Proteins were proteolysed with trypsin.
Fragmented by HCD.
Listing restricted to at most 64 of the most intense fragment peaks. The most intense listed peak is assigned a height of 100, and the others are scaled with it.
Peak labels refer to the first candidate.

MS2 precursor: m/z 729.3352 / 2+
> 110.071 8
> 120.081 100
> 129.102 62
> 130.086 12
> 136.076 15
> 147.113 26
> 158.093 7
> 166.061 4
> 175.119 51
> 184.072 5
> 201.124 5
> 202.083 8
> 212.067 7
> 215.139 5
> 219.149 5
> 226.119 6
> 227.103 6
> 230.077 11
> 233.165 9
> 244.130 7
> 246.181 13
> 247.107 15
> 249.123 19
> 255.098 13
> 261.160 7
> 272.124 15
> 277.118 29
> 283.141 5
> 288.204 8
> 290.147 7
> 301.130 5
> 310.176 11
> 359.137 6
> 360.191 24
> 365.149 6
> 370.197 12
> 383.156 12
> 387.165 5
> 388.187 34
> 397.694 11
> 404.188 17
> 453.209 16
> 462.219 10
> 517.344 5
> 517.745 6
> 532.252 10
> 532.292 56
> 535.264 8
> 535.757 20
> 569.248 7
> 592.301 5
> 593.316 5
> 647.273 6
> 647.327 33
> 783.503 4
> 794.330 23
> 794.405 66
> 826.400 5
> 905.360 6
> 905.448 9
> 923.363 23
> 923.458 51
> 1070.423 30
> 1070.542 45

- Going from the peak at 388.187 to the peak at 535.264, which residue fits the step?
  Subtraction gives 147.077, which matches the residue mass of phenylalanine (F) (147.068).

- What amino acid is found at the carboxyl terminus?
  R (arginine).

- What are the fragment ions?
  y1 +R = 175.119, y2 +D = 290.147, y3 +N = 404.188, y4 +K = 532.292, y5 +D = 647.327, y6++ +F = 397.694, y7++ +E = 462.219, y8++ +F = 535.757, y9++ +I = 592.301, b3 +[Gln->pyro-Glu]-QYI = 388.187, b4 +F = 535.264, y1-NH3 = 158.093, y3-NH3 = 387.165, y7-H2O++ = 453.209, b5-NH3 = 647.273, b6-NH3 = 794.330, a2 = 247.107, a3 = 360.191, imm F = 120.081, imm Y = 136.076

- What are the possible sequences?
  [Gln->pyro-Glu]-QYIFEFDKNDR, 90%

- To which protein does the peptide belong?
  Teneurin-4 (TENM4, Q6N022), residues 1942 to 1952.

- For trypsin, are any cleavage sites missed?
  Yes; the enzyme missed 1, after K8.

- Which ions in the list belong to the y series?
  y1, y2, y3, y4, y5, y6, y7, y8 and y9.

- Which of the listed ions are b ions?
  b3 and b4.